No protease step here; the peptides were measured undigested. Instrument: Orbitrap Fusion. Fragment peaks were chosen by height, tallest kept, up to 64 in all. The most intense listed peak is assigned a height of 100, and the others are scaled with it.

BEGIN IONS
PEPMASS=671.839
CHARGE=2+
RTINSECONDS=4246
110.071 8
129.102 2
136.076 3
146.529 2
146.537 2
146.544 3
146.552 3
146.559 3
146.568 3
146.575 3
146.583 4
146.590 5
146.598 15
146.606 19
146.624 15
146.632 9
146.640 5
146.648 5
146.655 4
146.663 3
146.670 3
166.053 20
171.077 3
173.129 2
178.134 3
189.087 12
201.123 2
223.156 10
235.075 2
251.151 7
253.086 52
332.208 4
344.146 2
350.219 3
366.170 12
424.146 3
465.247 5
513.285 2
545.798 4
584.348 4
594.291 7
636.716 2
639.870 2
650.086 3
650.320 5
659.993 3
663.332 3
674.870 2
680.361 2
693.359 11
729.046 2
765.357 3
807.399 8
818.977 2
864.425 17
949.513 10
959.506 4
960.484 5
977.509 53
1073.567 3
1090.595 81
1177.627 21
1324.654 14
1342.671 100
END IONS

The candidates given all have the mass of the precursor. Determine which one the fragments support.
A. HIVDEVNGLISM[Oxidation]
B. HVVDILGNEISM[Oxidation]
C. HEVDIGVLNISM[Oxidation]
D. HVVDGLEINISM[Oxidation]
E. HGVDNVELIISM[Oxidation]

Answer: A
Matched b and y ions stand at 15 for A, 7 for B, 8 for C, 7 for D and 8 for E.

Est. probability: 0.99
Peak assignments: [(110.071, "imm H"), (166.053, "y1"), (173.129, "internal IS-CO"), (189.087, "y2-CH4SO"), (201.123, "internal IS"), (223.156, "a2"), (235.075, "y2-H2O"), (251.151, "b2"), (253.086, "y2"), (332.208, "b3-H2O"), (344.146, "internal VDE"), (350.219, "b3"), (366.170, "y3"), (465.247, "b4"), (545.798, "b10^2"), (594.291, "b5"), (650.320, "y6"), (663.332, "precursor-NH3^2"), (693.359, "b6"), (807.399, "b7"), (864.425, "b8"), (949.513, "a9"), (959.506, "b9-H2O"), (960.484, "b9-NH3"), (977.509, "b9"), (1073.567, "b10-NH3"), (1090.595, "b10"), (1177.627, "b11"), (1342.671, "precursor")]